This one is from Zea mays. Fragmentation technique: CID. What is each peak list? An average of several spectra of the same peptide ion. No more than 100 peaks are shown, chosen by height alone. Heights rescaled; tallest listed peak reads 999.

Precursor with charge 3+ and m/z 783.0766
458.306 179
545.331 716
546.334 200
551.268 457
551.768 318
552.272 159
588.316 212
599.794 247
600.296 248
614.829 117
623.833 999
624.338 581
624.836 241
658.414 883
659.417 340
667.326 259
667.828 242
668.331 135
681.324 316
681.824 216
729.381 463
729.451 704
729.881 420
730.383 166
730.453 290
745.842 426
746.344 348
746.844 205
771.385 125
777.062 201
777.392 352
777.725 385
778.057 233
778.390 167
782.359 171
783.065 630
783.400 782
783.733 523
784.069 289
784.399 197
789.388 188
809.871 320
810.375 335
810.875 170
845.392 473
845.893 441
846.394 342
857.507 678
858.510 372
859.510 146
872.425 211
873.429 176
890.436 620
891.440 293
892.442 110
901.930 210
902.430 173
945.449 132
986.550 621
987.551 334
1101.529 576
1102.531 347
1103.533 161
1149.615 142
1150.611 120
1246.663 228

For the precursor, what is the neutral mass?
(m/z − 1.00728) × 3 = 2346.208 Da.

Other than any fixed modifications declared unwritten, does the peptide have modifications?
No, none.

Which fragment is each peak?
ion	m/z
y4+	458.306
y5+ +S	545.331
y6+ +I	658.414
y7+ +A	729.451
y8+ +Q	857.507
y9+ +E	986.550
y10+ +Y	1149.615
y11+ +P	1246.663
y11++	623.833
y13++ +PN	729.381
b5+	588.316
b7+ +SN	789.388
b8+ +T	890.436
b10+ +PN	1101.529
b10++	551.268
b11++ +P	599.794
b12++ +Y	681.324
b13++ +E	745.842
b14++ +Q	809.871
b15++ +A	845.392
b16++ +I	901.930
b17++ +S	945.449
y11-H2O++	614.829
b7-H2O+	771.385
b8-H2O+	872.425
parent-H2O+++	777.062
parent-NH3+++	777.392
parent+++	783.065
y5+ 13C	546.334
b10++ 13C	551.768
b10++ 13C2	552.272
b11++ 13C	600.296
y11++ 13C	624.338
y11++ 13C2	624.836
y6+ 13C	659.417
b12++ 13C	681.824
y13++ 13C	729.881
y13++ 13C2	730.383
y7+ 13C	730.453
b13++ 13C	746.344
b13++ 13C2	746.844
parent-NH3+++ 13C	777.725
parent-NH3+++ 13C2	778.057
parent-NH3+++ 13C3	778.390
parent+++ 13C	783.400
parent+++ 13C2	783.733
parent+++ 13C3	784.069
b14++ 13C	810.375
b14++ 13C2	810.875
b15++ 13C	845.893
b15++ 13C2	846.394
y8+ 13C	858.510
y8+ 13C2	859.510
b8-H2O+ 13C	873.429
b8+ 13C	891.440
b8+ 13C2	892.442
b16++ 13C	902.430
y9+ 13C	987.551
b10+ 13C	1102.531
b10+ 13C2	1103.533
y10+ 13C	1150.611

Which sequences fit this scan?
SLHHISNTPNPYEQAISIIGR
Posterior probability: 0.99

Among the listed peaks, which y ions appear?
y4, y5, y6, y7, y8, y9, y10, y11 and y13.